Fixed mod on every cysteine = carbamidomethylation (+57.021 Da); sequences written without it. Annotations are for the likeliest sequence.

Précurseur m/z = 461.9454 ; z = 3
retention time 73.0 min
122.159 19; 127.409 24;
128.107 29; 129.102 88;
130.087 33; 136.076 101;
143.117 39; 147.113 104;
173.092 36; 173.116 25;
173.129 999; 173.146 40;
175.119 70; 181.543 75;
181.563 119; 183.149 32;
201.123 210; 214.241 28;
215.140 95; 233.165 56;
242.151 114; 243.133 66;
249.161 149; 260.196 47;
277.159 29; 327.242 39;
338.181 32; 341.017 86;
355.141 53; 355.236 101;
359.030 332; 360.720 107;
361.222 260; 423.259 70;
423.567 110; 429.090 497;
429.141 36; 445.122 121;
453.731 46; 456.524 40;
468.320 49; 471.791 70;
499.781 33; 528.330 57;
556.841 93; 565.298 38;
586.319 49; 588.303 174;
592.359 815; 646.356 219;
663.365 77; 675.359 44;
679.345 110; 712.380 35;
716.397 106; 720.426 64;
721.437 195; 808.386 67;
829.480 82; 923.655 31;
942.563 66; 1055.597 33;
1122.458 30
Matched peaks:
  147.113 y1
  588.303 y5
  716.397 y6
  829.480 y7
  942.563 y8
  471.791 y8++
  528.330 y9++
  556.841 y10++
  592.359 y11++
  201.123 b2
  129.102 y1-H2O
  130.087 y1-NH3
  173.129 a2
  242.151 internal IAG
  355.236 internal IAGL
Hits:
1. SIAGLLLKPTNEK 0.99
Elemental formula: C62H110N16O19
Error: +0.8 ppm
Backbone bonds with an ion: 8 of 12
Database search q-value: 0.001
Source protein: Plectin (Plec, Q9QXS1)
Organism: Mus musculus
Precursor neutral mass: 1382.814 Da
Termini: one end was not made by the enzyme
Order not shown by the fragments: S1-I2, P9-E12

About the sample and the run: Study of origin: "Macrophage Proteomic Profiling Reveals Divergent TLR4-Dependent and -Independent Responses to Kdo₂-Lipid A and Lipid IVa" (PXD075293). The origin of the sample is Mus musculus. The sample: strain: immortalized bone-marrow-derived macrophages (iBMDM); material: cells; genotype: wild type; treatment: Pam3CSK4 priming then transfected Kdo2-lipid A (double stimulation); time: 6 h priming then 24 h transfection. Proteolysis was carried out with trypsin. Instrument: LTQ Orbitrap Elite; fragmentation: HCD.